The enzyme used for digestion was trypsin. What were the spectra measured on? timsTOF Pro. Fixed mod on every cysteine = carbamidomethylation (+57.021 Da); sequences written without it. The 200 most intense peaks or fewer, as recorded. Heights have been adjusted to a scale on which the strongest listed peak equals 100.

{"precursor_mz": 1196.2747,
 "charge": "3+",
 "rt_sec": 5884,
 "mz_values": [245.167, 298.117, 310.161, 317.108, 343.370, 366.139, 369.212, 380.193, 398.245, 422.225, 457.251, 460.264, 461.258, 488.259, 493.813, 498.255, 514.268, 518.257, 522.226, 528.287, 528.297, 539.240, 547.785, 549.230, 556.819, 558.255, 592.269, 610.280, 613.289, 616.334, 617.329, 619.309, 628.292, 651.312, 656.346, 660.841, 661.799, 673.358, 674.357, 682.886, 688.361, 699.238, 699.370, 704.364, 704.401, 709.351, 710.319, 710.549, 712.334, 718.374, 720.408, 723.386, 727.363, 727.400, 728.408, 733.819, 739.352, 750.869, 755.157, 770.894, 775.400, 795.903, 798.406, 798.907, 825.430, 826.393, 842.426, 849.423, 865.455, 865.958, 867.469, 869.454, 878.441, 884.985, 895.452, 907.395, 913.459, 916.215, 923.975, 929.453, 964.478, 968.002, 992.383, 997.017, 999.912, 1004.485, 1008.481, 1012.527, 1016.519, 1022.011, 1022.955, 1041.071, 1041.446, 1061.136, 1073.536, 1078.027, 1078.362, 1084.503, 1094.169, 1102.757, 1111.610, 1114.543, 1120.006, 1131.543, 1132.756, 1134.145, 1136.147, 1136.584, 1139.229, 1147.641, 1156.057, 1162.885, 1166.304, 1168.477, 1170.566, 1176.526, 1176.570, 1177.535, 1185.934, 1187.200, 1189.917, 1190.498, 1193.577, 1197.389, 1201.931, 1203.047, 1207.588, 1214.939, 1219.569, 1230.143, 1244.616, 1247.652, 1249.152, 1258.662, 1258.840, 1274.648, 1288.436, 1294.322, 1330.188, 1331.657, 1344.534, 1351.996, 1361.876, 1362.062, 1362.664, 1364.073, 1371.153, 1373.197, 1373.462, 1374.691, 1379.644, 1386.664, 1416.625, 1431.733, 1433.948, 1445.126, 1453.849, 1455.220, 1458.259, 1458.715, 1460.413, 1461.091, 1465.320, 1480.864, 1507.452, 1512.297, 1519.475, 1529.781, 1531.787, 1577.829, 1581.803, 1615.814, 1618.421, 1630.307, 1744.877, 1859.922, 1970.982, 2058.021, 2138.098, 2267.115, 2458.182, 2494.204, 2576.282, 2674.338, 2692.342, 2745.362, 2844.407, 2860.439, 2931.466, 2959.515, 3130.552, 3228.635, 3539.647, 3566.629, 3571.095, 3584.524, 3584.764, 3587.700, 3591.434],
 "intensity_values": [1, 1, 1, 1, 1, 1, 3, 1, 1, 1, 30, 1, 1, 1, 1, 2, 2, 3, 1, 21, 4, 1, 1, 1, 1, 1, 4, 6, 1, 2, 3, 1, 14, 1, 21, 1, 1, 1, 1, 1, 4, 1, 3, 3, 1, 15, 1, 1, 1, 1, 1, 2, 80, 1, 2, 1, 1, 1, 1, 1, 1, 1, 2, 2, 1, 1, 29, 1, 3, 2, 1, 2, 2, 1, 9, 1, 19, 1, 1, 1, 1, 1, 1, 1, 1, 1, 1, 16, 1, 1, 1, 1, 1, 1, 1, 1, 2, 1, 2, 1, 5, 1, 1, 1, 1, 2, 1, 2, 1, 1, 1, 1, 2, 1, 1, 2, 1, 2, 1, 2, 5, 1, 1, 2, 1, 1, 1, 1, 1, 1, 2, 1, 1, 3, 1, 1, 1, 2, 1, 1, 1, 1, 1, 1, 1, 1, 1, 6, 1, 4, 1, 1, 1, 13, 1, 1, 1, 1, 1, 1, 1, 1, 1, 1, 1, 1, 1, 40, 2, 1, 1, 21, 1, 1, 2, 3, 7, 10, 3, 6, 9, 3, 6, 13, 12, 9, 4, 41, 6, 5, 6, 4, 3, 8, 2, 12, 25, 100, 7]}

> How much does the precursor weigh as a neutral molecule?
(m/z − 1.00728) × 3 = 3585.802 Da.

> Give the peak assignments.
457.25: y(4) | 528.29: y(5) +A | 656.35: y(6) +Q | 842.43: y(7) +W | 913.46: y(8) +A | 1012.53: y(9) +V | 1111.61: y(10) +V | 1258.66: y(11) +F | 673.36: y(12)^2 +S | 1529.78: y(14) +PS | 865.46: y(16)^2 +IS | 2267.12: y(20) | 2692.34: y(24) | 2860.44: y(26) +PA | 2959.52: y(27) +V | 3228.64: y(30) +PTA | 628.29: b(6) | 727.36: b(7) +V | 895.45: b(9) +PA | 1207.59: b(12) +PTN | 1970.98: b(18) | 2058.02: b(19) +S | 2674.34: b(25) | 2745.36: b(26) +A | 2931.47: b(27) +W | 3130.55: b(29) +QA | 498.26: y(9)-17^2 | 547.79: y(10)-17^2 | 1373.20: y(25)-18^2 | 539.24: b(5)-18 | 610.28: b(6)-18 | 709.35: b(7)-18 | 2458.18: b(23)-18 | 699.37: a(7) | 369.21: int. PTAV | 518.26: int. PSSFV | 617.33: int. PSSFVV | 865.96: y(16)^2 iso1

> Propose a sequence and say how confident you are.
ETQPTAVPAPTNIQFFDISPSSFVVAWQAPNAR
P(correct): 99%